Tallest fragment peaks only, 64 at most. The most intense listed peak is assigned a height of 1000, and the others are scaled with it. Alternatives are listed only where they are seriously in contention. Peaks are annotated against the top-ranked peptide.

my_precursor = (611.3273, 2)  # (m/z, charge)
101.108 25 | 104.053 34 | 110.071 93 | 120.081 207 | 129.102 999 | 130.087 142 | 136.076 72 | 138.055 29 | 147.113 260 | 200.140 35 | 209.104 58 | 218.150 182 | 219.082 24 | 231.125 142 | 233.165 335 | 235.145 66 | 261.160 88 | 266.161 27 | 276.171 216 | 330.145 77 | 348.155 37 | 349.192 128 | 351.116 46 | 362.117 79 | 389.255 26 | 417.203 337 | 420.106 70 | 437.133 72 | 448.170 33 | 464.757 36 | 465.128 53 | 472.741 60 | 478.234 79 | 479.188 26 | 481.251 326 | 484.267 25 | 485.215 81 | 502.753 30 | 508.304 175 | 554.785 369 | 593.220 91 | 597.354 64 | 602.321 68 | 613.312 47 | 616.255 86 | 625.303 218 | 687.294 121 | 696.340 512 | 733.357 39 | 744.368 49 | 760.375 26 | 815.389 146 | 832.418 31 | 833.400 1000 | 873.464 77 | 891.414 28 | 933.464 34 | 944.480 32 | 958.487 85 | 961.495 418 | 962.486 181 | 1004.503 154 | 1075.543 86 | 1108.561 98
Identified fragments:
147.113 → y1 +K
218.150 → y2 +A
349.192 → y3 +M
478.234 → y4 +E
625.303 → y5 +F
696.340 → y6 +A
833.400 → y7 +H
417.203 → y7(2+)
961.495 → y8 +K
481.251 → y8(2+)
1108.561 → y9 +F
554.785 → y9(2+)
261.160 → b2 +IF
389.255 → b3 +K
597.354 → b5 +HA
873.464 → b7 +FE
1004.503 → b8 +M
502.753 → b8(2+)
1075.543 → b9 +A
129.102 → y1-H2O
130.087 → y1-NH3
200.140 → y2-H2O
815.389 → y7-H2O
472.741 → y8-NH3(2+)
508.304 → b4-H2O
233.165 → a2
602.321 → p-H2O(2+)
209.104 → internal HA
266.161 → internal KH
276.171 → internal FK
330.145 → internal AFE-H2O
348.155 → internal AFE
484.267 → internal FKHA
485.215 → internal HAFE
101.108 → K immonium
104.053 → M immonium
110.071 → H immonium
120.081 → F immonium
Potential peptides: {"IFKHAFEMAK": "99%"}
Theoretical neutral mass: 1220.6376 Da
Precursor mass error: +2.0 ppm
Matched intensity: 82%
Protein match: 3-isopropylmalate dehydrogenase (leuB, Q6LZT4)
Species: Methanococcus maripaludis

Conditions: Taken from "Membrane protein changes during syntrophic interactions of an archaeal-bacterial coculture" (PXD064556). Species in the dataset: Nitratidesulfovibrio vulgaris str. Hildenborough and Methanococcus maripaludis S2. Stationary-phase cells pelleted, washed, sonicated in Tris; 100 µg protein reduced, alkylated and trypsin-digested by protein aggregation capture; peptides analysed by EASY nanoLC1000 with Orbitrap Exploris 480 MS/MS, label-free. The sample: treatment: monoculture; material: whole cells; medium: CCMA medium, anaerobic, 37 °C; time: stationary phase. Digestion of the proteins employed trypsin. Acquired on Orbitrap Exploris 480 with HCD.